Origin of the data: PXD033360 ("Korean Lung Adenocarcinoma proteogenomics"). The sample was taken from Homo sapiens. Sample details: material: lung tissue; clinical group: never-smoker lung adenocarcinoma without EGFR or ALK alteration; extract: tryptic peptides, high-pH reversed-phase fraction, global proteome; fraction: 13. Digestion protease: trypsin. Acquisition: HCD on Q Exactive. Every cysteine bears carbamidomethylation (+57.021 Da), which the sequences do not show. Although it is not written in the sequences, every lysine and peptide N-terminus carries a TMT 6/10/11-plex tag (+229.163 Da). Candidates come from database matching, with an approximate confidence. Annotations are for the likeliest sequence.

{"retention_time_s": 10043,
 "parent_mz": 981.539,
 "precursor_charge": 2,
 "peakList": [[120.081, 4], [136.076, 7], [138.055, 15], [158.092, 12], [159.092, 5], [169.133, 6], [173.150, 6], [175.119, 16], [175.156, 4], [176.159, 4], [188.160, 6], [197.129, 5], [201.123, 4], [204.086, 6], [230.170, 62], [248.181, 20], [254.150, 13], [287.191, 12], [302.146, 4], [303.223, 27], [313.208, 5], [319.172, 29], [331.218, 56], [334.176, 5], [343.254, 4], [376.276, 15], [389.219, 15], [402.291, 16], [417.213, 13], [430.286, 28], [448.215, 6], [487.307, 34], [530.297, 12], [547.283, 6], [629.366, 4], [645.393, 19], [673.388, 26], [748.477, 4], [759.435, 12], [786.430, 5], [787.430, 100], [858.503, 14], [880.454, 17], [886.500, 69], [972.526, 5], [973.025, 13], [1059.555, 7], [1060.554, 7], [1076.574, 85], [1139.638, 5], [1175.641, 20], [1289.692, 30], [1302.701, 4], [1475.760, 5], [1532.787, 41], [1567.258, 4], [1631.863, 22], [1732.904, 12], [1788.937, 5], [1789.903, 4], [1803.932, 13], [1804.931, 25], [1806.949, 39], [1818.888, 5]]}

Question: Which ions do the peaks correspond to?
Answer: 175.119 [y1], 319.172 [y3], 448.215 [y4], 547.283 [y5], 880.454 [y8], 1076.574 [y10], 1175.641 [y11], 1289.692 [y12], 1475.760 [y13], 1532.787 [y14], 1631.863 [y15], 331.218 [b1], 430.286 [b2], 487.307 [b3], 673.388 [b4], 787.430 [b5], 886.500 [b6], 1139.638 [b9], 1302.701 [b10], 158.092 [y1-NH3], 302.146 [y3-NH3], 1059.555 [y10-NH3], 303.223 [a1], 402.291 [a2], 645.393 [a4], 759.435 [a5], 858.503 [a6], 972.526 [p-H2O 2+], 973.025 [p-NH3 2+], 169.133 [internal VP-CO], 197.129 [internal VP], 254.150 [internal PVG], 334.176 [internal GYL], 417.213 [internal PVGY], 530.297 [internal PVGYL], 629.366 [internal PVGYLV], 136.076 [immonium Y], 159.092 [immonium W], 230.170 [cleaved tag], 1060.554 [y10-NH3 isotope]

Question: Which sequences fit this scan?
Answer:
  TVGWNVPVGYLVESGR	secure, 99%

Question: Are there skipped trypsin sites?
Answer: The peptide contains none.